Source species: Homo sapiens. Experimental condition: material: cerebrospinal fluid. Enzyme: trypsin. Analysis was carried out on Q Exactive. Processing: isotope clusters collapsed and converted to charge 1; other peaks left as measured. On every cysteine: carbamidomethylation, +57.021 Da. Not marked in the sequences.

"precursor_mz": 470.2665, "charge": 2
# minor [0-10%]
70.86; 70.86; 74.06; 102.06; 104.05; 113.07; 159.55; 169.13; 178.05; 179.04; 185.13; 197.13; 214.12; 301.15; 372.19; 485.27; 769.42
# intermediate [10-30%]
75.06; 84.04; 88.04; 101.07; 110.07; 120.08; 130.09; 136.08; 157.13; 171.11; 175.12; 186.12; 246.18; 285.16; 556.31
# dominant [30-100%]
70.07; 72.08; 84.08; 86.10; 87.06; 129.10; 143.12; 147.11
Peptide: GINVALAN[-17.0265]GK
Certainty: leaning, 75%
Matched peaks: immonium V = 72.08, immonium K-NH3 = 84.08, immonium L/I = 86.10, immonium N = 87.06, y1-H2O = 129.10, y1-NH3 = 130.09, a2 = 143.12, y1 = 147.11, AL-CO internal = 157.13, b2 = 171.11, AL internal = 185.13, y2-H2O = 186.12, NV internal = 214.12, b3 = 285.16, y3 = 301.15, y4 = 372.19, y5 = 485.27, y6 = 556.31, y8 = 769.42